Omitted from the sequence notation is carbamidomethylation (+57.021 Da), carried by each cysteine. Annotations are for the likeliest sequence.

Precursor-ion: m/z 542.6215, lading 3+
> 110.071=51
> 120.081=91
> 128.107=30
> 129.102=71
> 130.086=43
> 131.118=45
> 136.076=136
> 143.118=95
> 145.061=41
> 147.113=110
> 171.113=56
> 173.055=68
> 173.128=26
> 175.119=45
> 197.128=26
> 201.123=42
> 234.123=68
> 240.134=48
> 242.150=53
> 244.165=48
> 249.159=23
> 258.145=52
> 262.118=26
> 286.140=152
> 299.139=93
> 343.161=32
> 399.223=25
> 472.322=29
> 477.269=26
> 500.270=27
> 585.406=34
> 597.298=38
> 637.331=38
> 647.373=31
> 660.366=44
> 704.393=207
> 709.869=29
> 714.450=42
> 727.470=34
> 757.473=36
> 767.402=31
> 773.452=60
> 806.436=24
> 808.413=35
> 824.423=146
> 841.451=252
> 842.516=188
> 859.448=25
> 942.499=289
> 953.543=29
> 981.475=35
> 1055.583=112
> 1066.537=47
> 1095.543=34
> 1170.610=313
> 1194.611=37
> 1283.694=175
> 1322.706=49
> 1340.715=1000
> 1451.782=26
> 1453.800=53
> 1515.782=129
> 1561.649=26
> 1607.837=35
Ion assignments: y1+ (147.11), y5+ (477.27), y7+ (647.37), y8+ (704.39), y9+ (841.45), y10+ (942.50), y11+ (1055.58), y12+ (1170.61), y13+ (1283.69), y14+ (1340.72), y15+ (1453.80), b2+ (173.06), b3+ (286.14), b4+ (343.16), y1-H2O+ (129.10), y1-NH3+ (130.09), y9-NH3+ (824.42), y14-H2O+ (1322.71), a2+ (145.06), a3+ (258.15), GL-CO internal (143.12), GL internal (171.11), LS-CO internal (173.13), LS internal (201.12), LGLD internal (399.22), immonium H (110.07)
Candidates:
#1 DGLGLDITHGGLSSGVK: 99%
Modifications: none
Elemental formula: C69H116N20O25
Calculated mass: 1624.8420 Da
Mass error: +0.4 ppm
Intensity explained: 66%
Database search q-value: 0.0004

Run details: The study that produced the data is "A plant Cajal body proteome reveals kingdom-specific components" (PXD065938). Species: Nicotiana benthamiana. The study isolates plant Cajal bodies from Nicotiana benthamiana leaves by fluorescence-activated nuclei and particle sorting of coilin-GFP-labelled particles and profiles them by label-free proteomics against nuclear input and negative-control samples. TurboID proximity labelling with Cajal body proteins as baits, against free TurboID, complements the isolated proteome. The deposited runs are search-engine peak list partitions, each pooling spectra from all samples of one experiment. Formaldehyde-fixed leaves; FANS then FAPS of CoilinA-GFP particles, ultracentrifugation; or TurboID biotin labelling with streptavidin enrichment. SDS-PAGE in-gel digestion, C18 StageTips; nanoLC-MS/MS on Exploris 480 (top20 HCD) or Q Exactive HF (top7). Recorded for this sample: material: leaf nuclear fractions and isolated Cajal bodies; extract: fluorescence-activated sorted nuclei and particles, crosslink reversed; method: label-free, Orbitrap Exploris 480, top20 HCD; pooled peak list. The protease here was trypsin. Processing: isotope clusters collapsed and converted to charge 1; other peaks left as measured.